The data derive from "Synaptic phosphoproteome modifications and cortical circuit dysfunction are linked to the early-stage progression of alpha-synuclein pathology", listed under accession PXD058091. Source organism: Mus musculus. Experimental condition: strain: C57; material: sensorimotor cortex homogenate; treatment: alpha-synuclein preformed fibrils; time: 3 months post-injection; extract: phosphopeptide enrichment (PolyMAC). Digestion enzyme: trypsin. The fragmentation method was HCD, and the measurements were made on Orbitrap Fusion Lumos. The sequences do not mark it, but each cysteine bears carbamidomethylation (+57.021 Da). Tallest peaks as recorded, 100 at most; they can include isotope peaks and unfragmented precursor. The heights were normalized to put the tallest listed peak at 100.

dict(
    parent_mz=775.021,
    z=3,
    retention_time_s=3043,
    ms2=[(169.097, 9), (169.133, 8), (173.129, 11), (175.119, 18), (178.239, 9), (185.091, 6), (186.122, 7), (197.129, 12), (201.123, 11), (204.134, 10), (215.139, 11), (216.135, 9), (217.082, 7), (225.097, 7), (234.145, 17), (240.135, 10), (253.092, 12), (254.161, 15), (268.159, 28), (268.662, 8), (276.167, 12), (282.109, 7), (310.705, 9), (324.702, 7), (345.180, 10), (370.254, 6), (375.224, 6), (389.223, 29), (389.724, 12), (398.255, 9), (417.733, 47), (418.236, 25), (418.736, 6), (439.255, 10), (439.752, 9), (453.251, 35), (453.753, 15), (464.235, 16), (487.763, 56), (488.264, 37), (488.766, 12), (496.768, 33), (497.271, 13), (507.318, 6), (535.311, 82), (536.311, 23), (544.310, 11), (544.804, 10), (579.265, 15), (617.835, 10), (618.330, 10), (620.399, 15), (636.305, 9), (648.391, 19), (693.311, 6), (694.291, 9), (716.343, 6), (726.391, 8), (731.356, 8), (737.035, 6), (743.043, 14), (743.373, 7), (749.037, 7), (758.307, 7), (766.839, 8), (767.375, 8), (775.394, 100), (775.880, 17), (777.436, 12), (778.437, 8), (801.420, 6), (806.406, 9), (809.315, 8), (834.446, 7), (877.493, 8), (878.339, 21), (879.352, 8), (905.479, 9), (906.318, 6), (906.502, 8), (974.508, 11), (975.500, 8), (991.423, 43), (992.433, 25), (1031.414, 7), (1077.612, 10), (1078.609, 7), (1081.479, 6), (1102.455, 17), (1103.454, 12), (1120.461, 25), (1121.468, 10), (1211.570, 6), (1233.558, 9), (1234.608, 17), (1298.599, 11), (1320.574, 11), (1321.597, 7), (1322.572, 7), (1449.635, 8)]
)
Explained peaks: internal SL-CO (173.129), internal SL (201.123), y2-H2O (216.135), internal DT (217.082), y2 (234.145), b4++ (268.159), b4++ isotope (268.662), b5++ (324.702), y3-H2O (345.180), a3 (370.254), b6++ (389.223), b6++ isotope (389.724), b3 (398.255), b7++ (417.733), b7++ isotope (418.236), b7++ 2nd isotope (418.736), b8++ (453.251), b8++ isotope (453.753), y4 (464.235), b9-H2O++ (487.763), b9-H2O++ isotope (488.264), b9-H2O++ 2nd isotope (488.766), b9++ (496.768), b9++ isotope (497.271), a4 (507.318), b4 (535.311), b4 isotope (536.311), b10-H2O++ (544.310), b10-NH3++ (544.804), y5 (579.265), b11++ (617.835), a5 (620.399), b5 (648.391), y6 (694.291), b6 (777.436), b6 isotope (778.437), y7 (809.315), b7 (834.446), y8-H3PO4 (878.339), b9-H2O (974.508), y9-H3PO4 (991.423), y9-H3PO4 isotope (992.433), y10-H3PO4 (1120.461), y10-H3PO4 isotope (1121.468), y11-H3PO4 (1233.558), y12-H3PO4 (1320.574)
Suggested sequence: RQLHIEGASLELS[Phospho]DDDTESK
Confidence: 99%
Modifications: phosphorylation on S13 | Elemental formula: C92H152N27O41P | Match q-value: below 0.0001 | Protein: Myosin-10 (Myh10, Q61879) | Position in protein: 1944-1963 | Organism: Mus musculus | Precursor neutral mass: 2322.041 Da | Order not shown by the fragments: R1-L3, L10-E11, L12-S13, T17-E18, S19-K20